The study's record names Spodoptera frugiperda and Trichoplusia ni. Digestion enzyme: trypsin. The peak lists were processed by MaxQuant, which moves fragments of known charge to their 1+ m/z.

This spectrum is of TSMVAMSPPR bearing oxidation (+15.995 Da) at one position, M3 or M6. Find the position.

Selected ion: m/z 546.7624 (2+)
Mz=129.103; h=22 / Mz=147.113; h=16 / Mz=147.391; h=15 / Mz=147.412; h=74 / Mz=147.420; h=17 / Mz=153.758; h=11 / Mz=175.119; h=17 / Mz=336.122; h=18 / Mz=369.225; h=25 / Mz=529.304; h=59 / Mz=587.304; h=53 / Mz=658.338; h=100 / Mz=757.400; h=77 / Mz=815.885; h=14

y5 at 587.304, y6 at 658.338 and y7 at 757.400 can be explained by M3 but not by M6. The modification is on M3: TSM(+15.99)VAMSPPR.

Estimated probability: 99%
Identified fragments: 658.338 -> y6; 757.400 -> y7; 587.304 -> y5; 369.225 -> y3; 336.122 -> b3; 175.119 -> y1